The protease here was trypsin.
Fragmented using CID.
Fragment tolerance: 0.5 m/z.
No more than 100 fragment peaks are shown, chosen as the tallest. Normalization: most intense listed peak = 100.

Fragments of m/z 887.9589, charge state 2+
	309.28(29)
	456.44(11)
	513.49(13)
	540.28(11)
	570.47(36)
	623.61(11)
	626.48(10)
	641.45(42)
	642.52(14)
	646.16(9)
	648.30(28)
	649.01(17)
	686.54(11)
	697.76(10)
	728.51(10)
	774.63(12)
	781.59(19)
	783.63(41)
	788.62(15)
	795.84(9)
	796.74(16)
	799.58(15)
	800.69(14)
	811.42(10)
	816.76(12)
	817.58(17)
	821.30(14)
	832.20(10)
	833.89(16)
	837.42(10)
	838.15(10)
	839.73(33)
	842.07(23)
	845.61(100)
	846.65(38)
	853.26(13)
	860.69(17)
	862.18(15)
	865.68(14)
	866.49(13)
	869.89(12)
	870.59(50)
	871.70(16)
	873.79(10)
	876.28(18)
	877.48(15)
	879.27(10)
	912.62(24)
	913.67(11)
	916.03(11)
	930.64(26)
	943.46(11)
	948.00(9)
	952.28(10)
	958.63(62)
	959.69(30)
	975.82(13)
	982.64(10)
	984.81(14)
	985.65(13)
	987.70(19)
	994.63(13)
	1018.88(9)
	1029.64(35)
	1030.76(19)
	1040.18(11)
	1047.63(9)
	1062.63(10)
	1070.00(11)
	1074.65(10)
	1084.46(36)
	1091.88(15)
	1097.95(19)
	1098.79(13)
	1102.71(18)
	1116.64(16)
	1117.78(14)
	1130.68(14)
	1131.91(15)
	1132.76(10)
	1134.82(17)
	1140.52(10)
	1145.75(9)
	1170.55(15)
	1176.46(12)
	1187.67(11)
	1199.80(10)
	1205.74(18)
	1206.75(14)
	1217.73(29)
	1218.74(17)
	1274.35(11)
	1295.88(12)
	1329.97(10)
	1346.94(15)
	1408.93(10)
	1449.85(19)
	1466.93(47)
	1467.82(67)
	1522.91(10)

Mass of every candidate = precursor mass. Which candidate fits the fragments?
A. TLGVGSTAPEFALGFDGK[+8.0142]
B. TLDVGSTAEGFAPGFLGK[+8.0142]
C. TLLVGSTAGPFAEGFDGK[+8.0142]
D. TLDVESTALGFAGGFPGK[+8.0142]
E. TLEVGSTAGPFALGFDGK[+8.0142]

D
Totals of matched b and y ions: 4 for A, 5 for B, 4 for C, 19 for D and 6 for E.

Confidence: 99%
Fragment assignments:
mz,ion
309.28,y3
456.44,y4
513.49,y5
570.47,y6
641.45,y7
642.52,y7 M+1
728.51,b7-H2O
788.62,y8
799.58,b8-H2O
817.58,b8
845.61,y9
846.65,y9 M+1
879.27,p-H2O++
912.62,b9-H2O
913.67,b9-H2O M+1
930.64,b9
958.63,y10
959.69,y10 M+1
987.70,b10
1029.64,y11
1030.76,y11 M+1
1116.64,b11-H2O
1117.78,b11-H2O M+1
1130.68,y12
1187.67,b12-H2O
1199.80,y13-H2O
1205.74,b12
1206.75,b12 M+1
1217.73,y13
1218.74,y13 M+1
1346.94,y14
1466.93,b15